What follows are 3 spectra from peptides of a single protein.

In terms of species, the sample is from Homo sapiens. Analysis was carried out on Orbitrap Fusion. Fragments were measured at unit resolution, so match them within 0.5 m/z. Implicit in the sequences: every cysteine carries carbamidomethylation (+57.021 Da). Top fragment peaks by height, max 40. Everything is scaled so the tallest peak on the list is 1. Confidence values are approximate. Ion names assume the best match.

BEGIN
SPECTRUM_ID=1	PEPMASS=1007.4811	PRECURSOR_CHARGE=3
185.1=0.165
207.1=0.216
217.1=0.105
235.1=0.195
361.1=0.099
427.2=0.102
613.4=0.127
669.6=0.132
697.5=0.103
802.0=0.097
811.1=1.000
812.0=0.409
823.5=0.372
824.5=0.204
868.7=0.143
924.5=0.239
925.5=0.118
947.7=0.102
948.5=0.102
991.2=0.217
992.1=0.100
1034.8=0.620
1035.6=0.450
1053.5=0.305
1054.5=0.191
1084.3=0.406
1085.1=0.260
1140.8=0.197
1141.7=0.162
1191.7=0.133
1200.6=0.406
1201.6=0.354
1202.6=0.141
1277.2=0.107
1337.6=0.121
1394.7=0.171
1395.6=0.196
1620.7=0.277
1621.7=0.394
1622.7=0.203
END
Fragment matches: y1 185.1; y3 427.2; y4 613.4; y6 823.5; y7 924.5; y8 1053.5; y9 1200.6; y10 1337.6; y10 2+ 669.6; y11 1394.7; y13 1620.7; y13 2+ 811.1; y14 2+ 868.7; y16 2+ 947.7; y17 2+ 991.2; y18 2+ 1034.8; y19 2+ 1084.3; y20 2+ 1140.8; b2 235.1; y13-H2O 2+ 802.0; b2-H2O 217.1; a2 207.1; y6 13C 824.5; y7 13C 925.5; y8 13C 1054.5; y9 13C 1201.6
Rank 1: FSFSGNTLVSSSADPEGHFETPIWIER[Label:13C(6)15N(4)]
Assignment confidence: 99%
Runners-up: none close

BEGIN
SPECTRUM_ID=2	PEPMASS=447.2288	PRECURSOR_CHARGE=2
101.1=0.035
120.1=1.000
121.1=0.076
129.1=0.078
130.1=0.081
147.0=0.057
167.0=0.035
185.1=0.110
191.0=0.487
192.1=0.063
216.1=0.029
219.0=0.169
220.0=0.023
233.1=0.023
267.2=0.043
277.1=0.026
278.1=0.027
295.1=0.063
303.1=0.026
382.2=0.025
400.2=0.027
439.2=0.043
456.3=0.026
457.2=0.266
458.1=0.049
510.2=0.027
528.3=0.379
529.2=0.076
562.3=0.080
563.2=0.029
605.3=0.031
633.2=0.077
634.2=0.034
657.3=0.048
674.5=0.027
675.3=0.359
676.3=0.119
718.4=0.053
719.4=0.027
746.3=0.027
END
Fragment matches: y1 185.1; y3 400.2; y4 457.2; y5 528.3; y6 675.3; b2 219.0; y1-H2O 167.0; y2-H2O 295.1; y3-H2O 382.2; y4-H2O 439.2; y5-H2O 510.2; y6-H2O 657.3; a2 191.0; imm(F) 120.1; y4 13C 458.1; y5 13C 529.2; y6 13C 676.3
Rank 1: AFFAGSQR[Label:13C(6)15N(4)]
Assignment confidence: 99%
Runners-up: none close

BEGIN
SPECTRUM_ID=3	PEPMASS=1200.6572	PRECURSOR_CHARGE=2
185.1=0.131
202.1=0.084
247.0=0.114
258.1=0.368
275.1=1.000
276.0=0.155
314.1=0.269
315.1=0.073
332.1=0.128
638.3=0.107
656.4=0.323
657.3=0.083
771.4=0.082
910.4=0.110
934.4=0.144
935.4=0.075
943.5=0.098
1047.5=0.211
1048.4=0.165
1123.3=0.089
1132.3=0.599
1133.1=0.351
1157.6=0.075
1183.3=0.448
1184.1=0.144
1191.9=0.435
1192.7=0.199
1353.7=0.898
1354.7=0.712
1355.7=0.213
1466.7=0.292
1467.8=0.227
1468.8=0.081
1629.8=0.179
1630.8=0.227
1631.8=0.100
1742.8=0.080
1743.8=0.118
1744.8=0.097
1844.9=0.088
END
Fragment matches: y1 185.1; y5 656.4; y8 943.5; y10 1157.6; y12 1353.7; y13 1466.7; y14 1629.8; y15 1742.8; y20 2+ 1132.3; b2 275.1; b3 332.1; b7 771.4; b8 934.4; b9 1047.5; y5-H2O 638.3; y20-H2O 2+ 1123.3; b3-H2O 314.1; a2 247.0; prec-H2O 2+ 1191.9; y5 13C 657.3; b8 13C 935.4; b9 13C 1048.4; y12 13C 1354.7; y13 13C 1467.8
Rank 1: HHGPQTLYLPVTLSSIPVFQR[Label:13C(6)15N(4)]
Assignment confidence: 99%
Runners-up: none close

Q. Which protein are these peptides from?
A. Neutral alpha-glucosidase AB (GANAB, Q14697).

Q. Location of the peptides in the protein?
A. AFFAGSQR (603-610), HHGPQTLYLPVTLSSIPVFQR (785-805), FSFSGNTLVSSSADPEGHFETPIWIER (865-891).

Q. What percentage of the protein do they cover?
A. The coverage comes to 56 of 944 residues, or 6%.